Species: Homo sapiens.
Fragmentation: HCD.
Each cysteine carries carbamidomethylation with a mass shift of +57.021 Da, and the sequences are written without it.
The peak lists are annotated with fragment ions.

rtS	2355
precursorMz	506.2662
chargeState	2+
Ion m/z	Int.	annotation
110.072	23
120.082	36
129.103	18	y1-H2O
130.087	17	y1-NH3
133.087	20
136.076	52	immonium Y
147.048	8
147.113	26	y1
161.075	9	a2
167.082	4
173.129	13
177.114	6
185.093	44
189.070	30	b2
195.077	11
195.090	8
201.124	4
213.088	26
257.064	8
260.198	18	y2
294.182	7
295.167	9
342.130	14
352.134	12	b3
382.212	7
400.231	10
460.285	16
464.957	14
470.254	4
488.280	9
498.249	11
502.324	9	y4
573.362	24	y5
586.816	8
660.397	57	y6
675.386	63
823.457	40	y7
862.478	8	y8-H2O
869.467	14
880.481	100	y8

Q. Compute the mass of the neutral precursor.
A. A neutral mass of 1010.518 Da follows from (m/z − 1.00728) × 2.

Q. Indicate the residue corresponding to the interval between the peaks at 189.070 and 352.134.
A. Taking the difference yields 163.064, in agreement with tyrosine (Y), residue mass 163.063.

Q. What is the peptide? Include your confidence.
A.
  MGYSALEIK | 0.99

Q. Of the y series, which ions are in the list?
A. y1, y2, y4, y5, y6, y7 and y8.